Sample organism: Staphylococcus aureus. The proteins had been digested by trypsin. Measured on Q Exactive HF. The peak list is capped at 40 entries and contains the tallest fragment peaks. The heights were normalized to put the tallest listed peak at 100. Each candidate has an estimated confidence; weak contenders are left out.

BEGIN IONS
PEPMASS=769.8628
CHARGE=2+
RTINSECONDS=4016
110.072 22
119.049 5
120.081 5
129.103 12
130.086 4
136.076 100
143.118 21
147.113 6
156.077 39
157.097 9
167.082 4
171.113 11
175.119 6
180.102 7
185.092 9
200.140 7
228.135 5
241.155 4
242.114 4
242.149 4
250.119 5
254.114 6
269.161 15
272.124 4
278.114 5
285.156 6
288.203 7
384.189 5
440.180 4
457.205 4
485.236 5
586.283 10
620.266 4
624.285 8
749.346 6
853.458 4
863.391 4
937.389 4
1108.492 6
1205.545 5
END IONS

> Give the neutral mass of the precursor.
Using (m/z − 1.00728) × 2, the mass is 1537.711 Da.

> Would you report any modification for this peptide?
The answer is no.

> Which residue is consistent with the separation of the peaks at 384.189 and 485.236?
Measured gap 101.047 versus residue mass 101.048: a match to threonine (T).

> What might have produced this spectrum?
GIYPSSANYTTDLH
Reliability: 99%
Also possible: nothing close

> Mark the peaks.
immonium H: 110.07
immonium Y: 136.08
a2: 143.12
y1: 156.08
PS-CO internal: 157.10
PS-H2O internal: 167.08
b2: 171.11
PS internal: 185.09
NY-CO internal: 250.12
PSS-H2O internal: 254.11
y2: 269.16
PSS internal: 272.12
NY internal: 278.11
y3: 384.19
PSSAN internal: 457.21
y4: 485.24
y5: 586.28
PSSANY internal: 620.27
y6: 749.35
y7: 863.39
y10: 1108.49
y11: 1205.55